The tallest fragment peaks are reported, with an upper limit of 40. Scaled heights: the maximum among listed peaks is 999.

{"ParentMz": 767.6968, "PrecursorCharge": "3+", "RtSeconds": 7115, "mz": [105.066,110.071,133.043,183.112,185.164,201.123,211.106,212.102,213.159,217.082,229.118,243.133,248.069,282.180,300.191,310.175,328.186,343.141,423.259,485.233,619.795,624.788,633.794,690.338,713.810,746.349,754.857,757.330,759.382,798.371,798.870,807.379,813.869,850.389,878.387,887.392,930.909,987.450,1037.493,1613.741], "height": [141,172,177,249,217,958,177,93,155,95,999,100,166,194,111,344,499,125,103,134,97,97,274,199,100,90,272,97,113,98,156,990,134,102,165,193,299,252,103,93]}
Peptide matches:
1) EVVLSC(+57.02)PNGGSLTHTYTHIES - 90%
Formula: C98H153N27O35S
Calculated mass: 2300.0743 Da
Error: -2.5 ppm
Peak labels: y4 485.233, y7 850.389, y8 987.450, y15 1613.741, y15^2 807.379, y16^2 887.392, y17^2 930.909, b2 229.118, b3 328.186, y2-18 217.082, y15-18^2 798.371, y15-17^2 798.870, y16-18^2 878.387, b2-18 211.106, b3-18 310.175, b4-18 423.259, a2 201.123, a3 300.191, int(VL-28) 185.164, int(PN) 212.102, int(VL) 213.159, int(IE) 243.133, int(SC(+57.02)) 248.069, imm(H) 110.071, imm(C(cam)) 133.043

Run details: The sample material stems from Homo sapiens. Sample conditions: material: colorectal tissue, microdissected cells (FFPE); clinical group: normal mucosa. Fragmentation type: HCD.